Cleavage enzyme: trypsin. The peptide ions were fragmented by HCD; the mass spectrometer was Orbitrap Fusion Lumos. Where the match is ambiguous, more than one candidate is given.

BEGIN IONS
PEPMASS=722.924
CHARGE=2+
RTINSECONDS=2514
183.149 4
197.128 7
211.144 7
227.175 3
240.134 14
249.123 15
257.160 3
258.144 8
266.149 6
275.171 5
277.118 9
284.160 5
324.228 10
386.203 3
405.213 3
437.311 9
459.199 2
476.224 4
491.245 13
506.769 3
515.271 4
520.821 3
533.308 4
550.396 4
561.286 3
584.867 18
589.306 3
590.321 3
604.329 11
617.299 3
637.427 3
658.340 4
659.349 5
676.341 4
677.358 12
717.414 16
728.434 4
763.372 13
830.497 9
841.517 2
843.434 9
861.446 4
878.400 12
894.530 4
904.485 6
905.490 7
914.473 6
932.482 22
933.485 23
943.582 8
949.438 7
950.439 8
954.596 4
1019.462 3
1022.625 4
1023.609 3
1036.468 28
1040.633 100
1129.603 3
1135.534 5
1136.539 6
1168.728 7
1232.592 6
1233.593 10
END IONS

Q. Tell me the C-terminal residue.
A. Lysine, written K.

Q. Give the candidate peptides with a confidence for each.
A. FEKPLILLSEQK
Conf.: near certain, 99%
Runners-up: none close

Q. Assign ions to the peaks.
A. {"int(PL-CO)": 183.149, "int(PL)": 211.144, "int(LI)": 227.175, "a(2)": 249.123, "y(2)-H2O": 257.160, "y(2)-NH3": 258.144, "y(2)": 275.171, "b(2)": 277.118, "int(PLI)": 324.228, "y(3)-H2O": 386.203, "b(3)": 405.213, "int(PLIL)": 437.311, "y(4)": 491.245, "y(9)²⁺": 520.821, "int(PLILL)": 550.396, "y(10)²⁺": 584.867, "y(5)": 604.329, "int(PLILLS)": 637.427, "y(6)": 717.414, "b(6)": 728.434, "y(7)": 830.497, "b(7)": 841.517, "y(8)": 943.582, "b(8)": 954.596, "y(9)-H2O": 1022.625, "y(9)": 1040.633, "y(10)": 1168.728}

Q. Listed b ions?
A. b2, b3, b6, b7 and b8.

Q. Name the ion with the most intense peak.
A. Peak at m/z 1040.633, assigned y(9): the last 9 residues (PLILLSEQK), charge 1+.